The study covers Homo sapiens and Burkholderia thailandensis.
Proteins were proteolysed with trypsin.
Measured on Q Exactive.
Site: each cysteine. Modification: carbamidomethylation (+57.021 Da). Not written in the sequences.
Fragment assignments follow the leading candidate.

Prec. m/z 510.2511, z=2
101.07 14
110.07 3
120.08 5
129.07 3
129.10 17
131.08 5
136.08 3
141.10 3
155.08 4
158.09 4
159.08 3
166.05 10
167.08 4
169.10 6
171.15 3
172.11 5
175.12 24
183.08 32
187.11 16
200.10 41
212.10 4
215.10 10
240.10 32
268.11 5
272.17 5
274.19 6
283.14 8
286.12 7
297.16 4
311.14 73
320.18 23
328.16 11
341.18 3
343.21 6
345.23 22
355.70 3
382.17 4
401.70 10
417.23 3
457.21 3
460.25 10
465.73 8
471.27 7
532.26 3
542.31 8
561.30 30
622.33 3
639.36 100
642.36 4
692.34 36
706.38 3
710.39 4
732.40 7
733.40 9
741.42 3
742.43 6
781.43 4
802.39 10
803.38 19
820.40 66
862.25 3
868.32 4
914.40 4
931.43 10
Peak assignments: y1 175.12; y2 274.19; y3 345.23; y4 460.25; y5 561.30; y6 692.34; y7 820.40; b2 200.10; b3 328.16; y1-NH3 158.09; y7-H2O 802.39; y7-NH3 803.38; y7-H2O^2+ 401.70; y8-NH3 931.43; y8-H2O^2+ 465.73; b2-NH3 183.08; b3-NH3 311.14; a2 172.11; imm(Q) 101.07
Assignment: AQQMTDAVR
Conf.: 99%
Modifications: none | Formula: C40H70N14O15S | Calculated mass: 1018.4866 Da | Cleavages seen: 7 of 8 | Species: Burkholderia thailandensis | Observed mass: 1018.488 Da | Order not fixed by the main ion series: A1-Q2